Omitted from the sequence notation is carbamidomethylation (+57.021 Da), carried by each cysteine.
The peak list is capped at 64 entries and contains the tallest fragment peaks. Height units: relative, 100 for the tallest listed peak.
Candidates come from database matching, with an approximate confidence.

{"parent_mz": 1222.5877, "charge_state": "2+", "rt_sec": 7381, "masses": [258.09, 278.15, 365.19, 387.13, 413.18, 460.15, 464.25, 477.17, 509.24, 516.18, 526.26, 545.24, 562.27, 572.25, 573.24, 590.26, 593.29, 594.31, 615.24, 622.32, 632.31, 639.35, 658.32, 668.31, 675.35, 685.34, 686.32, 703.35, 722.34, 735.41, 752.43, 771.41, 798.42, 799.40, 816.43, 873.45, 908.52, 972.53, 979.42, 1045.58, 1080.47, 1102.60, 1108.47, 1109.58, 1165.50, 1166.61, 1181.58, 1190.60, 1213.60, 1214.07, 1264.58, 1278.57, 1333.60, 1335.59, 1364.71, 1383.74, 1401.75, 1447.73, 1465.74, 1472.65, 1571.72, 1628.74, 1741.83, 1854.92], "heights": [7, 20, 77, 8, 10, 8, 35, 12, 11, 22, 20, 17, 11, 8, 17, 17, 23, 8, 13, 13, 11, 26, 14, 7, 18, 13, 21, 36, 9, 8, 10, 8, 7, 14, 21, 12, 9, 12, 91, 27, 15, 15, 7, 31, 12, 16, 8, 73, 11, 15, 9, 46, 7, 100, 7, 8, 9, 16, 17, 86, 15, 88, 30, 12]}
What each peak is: y2 (278.15), y3 (365.19), y4 (464.25), y5 (593.29), y6 (722.34), y8 (979.42), y9 (1080.47), y11 (1278.57), y12 (1335.59), y12++ (668.31), y13 (1472.65), y14 (1571.72), y15 (1628.74), y16 (1741.83), y17 (1854.92), b5 (477.17), b6 (590.26), b7 (703.35), b8 (816.43), b9 (873.45), b10 (972.53), b11 (1109.58), b12 (1166.61), b14 (1364.71), b15 (1465.74), b5-CH4SO (413.18), b5-NH3 (460.15), b6-CH4SO (526.26), b6-H2O (572.25), b6-NH3 (573.24), b7-CH4SO (639.35), b7-H2O (685.34), b7-NH3 (686.32), b8-CH4SO (752.43), b8-H2O (798.42), b8-NH3 (799.40), b10-CH4SO (908.52), b11-CH4SO (1045.58), b12-CH4SO (1102.60), b15-CH4SO (1401.75), b15-H2O (1447.73), a6 (562.27), a7 (675.35), prec-CH4SO++ (1190.60), prec-H2O++ (1213.60), prec-NH3++ (1214.07), internal-PC (258.09), internal-PCE (387.13), internal-PCEE (516.18)
Call: AGSNM[Oxidation]LLIGVHGPTTPCEEVSMK
Probability correct: 99%
Modified residues: oxidation on M5
Chemical formula: C102H170N28O35S3
Theoretical neutral mass: 2443.1546 Da
Share of listed intensity explained: 89%
Precursor neutral mass: 2443.161 Da
Stretches of unproven order: A1-M5, P13-T14, P16-C17, M22-K23

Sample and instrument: In terms of species, the sample is from Homo sapiens. Sample details: material: cell line; strain: OVCAR5. Proteins were cut into peptides with trypsin. Method used for fragmentation: HCD.